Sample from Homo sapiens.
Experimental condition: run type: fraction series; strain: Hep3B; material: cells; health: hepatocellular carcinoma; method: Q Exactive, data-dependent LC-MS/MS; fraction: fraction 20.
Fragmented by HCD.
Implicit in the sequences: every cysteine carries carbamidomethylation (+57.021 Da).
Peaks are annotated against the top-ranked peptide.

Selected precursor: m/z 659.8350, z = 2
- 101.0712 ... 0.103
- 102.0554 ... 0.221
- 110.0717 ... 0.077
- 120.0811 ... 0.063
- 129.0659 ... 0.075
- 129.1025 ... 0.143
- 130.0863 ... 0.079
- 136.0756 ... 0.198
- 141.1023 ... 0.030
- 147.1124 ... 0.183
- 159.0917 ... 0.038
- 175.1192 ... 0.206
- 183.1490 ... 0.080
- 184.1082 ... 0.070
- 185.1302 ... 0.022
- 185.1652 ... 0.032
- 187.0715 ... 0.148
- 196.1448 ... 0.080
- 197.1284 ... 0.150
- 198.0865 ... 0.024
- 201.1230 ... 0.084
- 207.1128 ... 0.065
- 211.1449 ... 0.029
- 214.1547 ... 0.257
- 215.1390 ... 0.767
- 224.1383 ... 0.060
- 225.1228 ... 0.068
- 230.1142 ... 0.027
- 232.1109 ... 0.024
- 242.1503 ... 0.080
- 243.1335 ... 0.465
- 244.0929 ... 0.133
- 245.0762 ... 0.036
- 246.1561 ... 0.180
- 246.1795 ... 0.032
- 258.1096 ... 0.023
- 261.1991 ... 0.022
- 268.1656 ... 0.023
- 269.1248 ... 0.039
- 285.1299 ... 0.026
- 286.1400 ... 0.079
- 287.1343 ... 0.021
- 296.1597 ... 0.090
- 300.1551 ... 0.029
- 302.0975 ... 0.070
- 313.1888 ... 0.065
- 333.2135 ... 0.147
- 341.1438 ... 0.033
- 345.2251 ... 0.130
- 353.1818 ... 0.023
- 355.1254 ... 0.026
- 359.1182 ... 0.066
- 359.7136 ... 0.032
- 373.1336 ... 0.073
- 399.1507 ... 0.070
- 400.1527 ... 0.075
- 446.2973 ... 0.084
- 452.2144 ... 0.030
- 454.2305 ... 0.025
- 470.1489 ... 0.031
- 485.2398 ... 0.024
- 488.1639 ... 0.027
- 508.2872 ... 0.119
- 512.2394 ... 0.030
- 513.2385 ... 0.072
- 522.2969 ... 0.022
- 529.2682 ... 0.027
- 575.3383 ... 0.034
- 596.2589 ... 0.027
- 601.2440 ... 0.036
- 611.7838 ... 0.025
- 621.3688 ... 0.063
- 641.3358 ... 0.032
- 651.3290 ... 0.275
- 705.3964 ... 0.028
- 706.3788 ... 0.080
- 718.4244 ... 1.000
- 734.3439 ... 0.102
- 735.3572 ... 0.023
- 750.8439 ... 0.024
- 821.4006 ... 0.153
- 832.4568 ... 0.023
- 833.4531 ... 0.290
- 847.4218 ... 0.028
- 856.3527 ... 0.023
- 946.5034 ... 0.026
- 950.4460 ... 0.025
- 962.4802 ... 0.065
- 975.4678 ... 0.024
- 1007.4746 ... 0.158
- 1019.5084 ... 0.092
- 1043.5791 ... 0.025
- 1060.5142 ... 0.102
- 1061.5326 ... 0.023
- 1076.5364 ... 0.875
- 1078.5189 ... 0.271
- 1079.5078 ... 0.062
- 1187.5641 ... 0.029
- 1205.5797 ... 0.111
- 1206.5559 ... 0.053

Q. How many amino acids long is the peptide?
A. The peptide is 12 residues long.

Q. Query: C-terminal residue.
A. Arginine, written R.

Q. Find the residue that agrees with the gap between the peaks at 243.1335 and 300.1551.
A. The observed gap, 57.0216, agrees with the residue mass of glycine (G), 57.0215.

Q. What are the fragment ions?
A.
* 102.0554 = imm. E
* 136.0756 = imm. Y
* 175.1192 = y1+
* 183.1490 = internal-PL-CO
* 187.0715 = internal-EG
* 211.1449 = internal-PL
* 215.1390 = a2+
* 225.1228 = b2-H2O+
* 243.1335 = b2+
* 244.0929 = internal-EGG
* 245.0762 = internal-ED
* 246.1561 = y2+
* 300.1551 = b3+
* 302.0975 = internal-GED
* 345.2251 = y3+
* 359.1182 = internal-GGED
* 359.7136 = y6++
* 373.1336 = internal-EGGE
* 399.1507 = internal-GEDP
* 508.2872 = y4+
* 601.2440 = b6+
* 621.3688 = y5+
* 651.3290 = parent-NH3++
* 718.4244 = y6+
* 833.4531 = y7+
* 962.4802 = y8+
* 1019.5084 = y9+
* 1076.5364 = y10+
* 1187.5641 = y11-H2O+
* 1205.5797 = y11+

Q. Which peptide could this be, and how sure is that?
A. LEGGEDPLYVAR
Est. probability: 99%
Apparently also in the isolation window: QLAGEDMEISVK, 2+, precursor 660.33. Ions: y1+ 147.1124, b2+ 242.1503, y2+ 246.1795, b3+ 313.1888, y3+ 333.2135, y4+ 446.2973, y5+ 575.3383, y6+ 706.3788, y7+ 821.4006, y8+ 950.4460, y9+ 1007.4746